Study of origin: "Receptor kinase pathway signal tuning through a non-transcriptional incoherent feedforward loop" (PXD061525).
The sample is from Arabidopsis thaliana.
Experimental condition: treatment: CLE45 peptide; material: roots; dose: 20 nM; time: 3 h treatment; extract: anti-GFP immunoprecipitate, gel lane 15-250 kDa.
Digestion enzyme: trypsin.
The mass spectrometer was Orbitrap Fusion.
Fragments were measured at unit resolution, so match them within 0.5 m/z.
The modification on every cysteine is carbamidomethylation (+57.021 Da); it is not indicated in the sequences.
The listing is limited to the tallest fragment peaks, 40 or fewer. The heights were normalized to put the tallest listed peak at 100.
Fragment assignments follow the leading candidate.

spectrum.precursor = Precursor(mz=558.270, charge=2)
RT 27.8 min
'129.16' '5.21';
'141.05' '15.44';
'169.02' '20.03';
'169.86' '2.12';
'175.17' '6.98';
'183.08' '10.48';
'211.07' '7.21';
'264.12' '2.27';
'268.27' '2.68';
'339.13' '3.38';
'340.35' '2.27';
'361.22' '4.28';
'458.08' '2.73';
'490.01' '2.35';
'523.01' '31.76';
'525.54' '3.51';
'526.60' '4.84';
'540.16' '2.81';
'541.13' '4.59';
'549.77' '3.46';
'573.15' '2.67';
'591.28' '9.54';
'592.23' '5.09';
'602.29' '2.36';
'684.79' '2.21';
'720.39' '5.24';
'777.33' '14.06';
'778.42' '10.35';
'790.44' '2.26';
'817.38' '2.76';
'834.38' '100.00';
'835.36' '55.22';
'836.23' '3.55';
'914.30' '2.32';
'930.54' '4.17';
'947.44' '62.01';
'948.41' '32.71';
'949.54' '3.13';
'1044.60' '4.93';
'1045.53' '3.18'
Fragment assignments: y(1) +R = 175.17 | y(3) +GE = 361.22 | y(5) +TE = 591.28 | y(6) +E = 720.39 | y(7) +G = 777.33 | y(8) +G = 834.38 | y(9) +L = 947.44 | y(10) +P = 1044.60 | y(10)²⁺ = 523.01 | b(2) +AP = 169.02 | b(4) +LG = 339.13 | y(8)-NH3 = 817.38 | b(3)-H2O = 264.12 | a(2) = 141.05 | y(8) 13C = 835.36 | y(9) 13C = 948.41 | y(10) 13C = 1045.53
Leading candidate: APLGGETEGER
Posterior probability: 99%
Monoisotopic mass: 1114.5255 Da
Share of listed intensity explained: 80%
Bonds covered: 8 of 10
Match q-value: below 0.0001
Neutral mass: 1114.525 Da
Order not fixed by the main ion series: T7-E8, G9-E10